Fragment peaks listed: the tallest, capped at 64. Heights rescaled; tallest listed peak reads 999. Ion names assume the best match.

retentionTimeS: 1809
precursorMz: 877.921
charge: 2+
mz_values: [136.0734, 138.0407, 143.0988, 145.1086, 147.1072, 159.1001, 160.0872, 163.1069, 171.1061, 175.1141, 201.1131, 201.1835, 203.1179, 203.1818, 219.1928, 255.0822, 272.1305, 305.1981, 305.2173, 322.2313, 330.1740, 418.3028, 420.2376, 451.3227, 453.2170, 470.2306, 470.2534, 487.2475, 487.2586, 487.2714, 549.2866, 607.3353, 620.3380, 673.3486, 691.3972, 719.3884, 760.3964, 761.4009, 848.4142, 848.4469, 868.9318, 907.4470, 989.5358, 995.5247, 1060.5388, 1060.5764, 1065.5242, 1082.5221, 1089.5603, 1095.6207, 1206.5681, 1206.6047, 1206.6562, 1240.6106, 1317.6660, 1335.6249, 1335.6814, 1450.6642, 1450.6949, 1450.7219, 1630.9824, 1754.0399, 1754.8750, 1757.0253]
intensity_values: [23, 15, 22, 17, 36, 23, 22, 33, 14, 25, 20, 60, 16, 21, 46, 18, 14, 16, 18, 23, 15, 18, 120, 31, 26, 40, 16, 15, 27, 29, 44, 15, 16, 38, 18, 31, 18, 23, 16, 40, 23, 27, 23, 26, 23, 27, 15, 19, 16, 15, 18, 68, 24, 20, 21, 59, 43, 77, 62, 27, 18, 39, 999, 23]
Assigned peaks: 487.2586 is y4, 673.3486 is y5, 907.4470 is y7, 1206.6047 is y10, 1335.6249 is y11, 420.2376 is b1, 549.2866 is b2, 719.3884 is b4, 848.4142 is b5, 1082.5221 is b7, 272.1305 is y2-NH3, 470.2306 is y4-NH3, 868.9318 is prec-H2O++
Peptide call: (+304.21)-DEGLEFSWPTNR
Confidence: 99%
Molecular formula: C71[13C]7H115N20[15N]O25 | Calculated mass: 1753.8578 Da | Share of listed intensity explained: 19% | Order not shown by the fragments: G3-L4, F6-S7, P9-R12

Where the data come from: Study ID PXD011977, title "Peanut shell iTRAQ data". Sample: Arachis hypogaea. The digest was prepared with trypsin. Instrument | TripleTOF 5600.